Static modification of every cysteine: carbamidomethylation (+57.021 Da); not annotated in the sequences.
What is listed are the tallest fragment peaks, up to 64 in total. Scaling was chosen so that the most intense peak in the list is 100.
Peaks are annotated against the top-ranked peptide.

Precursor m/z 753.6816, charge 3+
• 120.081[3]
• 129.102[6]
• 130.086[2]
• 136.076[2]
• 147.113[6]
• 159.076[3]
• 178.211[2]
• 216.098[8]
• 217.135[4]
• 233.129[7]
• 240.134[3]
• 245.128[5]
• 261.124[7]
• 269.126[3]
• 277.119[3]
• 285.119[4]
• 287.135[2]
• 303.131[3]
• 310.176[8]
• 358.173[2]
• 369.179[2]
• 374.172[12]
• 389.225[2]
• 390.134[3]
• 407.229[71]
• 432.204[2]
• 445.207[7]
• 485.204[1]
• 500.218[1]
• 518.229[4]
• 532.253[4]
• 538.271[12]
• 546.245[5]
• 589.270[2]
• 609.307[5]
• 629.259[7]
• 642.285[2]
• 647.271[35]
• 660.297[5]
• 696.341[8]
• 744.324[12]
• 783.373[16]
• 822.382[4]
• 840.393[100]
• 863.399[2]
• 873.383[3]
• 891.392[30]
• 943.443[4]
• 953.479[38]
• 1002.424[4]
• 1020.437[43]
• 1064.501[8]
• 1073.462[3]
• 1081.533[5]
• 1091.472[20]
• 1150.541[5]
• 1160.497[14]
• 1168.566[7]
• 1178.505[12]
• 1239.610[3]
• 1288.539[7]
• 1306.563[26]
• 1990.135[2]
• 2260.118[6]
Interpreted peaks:
147.113 → y1
310.176 → y2
407.229 → y3
538.271 → y4
609.307 → y5
696.341 → y6
783.373 → y7
840.393 → y8
953.479 → y9
1081.533 → y10
1168.566 → y11
1239.610 → y12
518.229 → b4
647.271 → b5
744.324 → b6
891.392 → b7
1020.437 → b8
1091.472 → b9
546.245 → b9 2+
1178.505 → b10
1306.563 → b11
129.102 → y1-H2O
130.086 → y1-NH3
261.124 → y4-NH3 2+
822.382 → y8-H2O
1064.501 → y10-NH3
240.134 → b2-H2O
500.218 → b4-H2O
629.259 → b5-H2O
873.383 → b7-H2O
1002.424 → b8-H2O
1073.462 → b9-H2O
1160.497 → b10-H2O
863.399 → a7
159.076 → internal AS
216.098 → internal SQ
217.135 → internal PF-CO
245.128 → internal PF
269.126 → internal ASQ-H2O
277.119 → internal FE
287.135 → internal ASQ
303.131 → internal GSSA
374.172 → internal EPF
390.134 → internal EME
445.207 → internal PFEA
660.297 → internal PFEASQ
120.081 → F immonium
136.076 → Y immonium
Putative peptide: KEMEEPFEASQIGSSAMPYK
ID confidence: confident
Mods: none | Molecular formula: C98H151N23O34S2 | Theoretical neutral mass: 2258.0235 Da | Mass error: -0.2 ppm | Share of listed intensity explained: 92% | Residues the ladder does not order: K1-E4

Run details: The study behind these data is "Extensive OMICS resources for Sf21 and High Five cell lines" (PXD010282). The study's record names Spodoptera frugiperda and Trichoplusia ni. Digestion of the proteins employed trypsin. Multiply charged fragments may be listed at their singly charged m/z, since the data were charge-deconvoluted.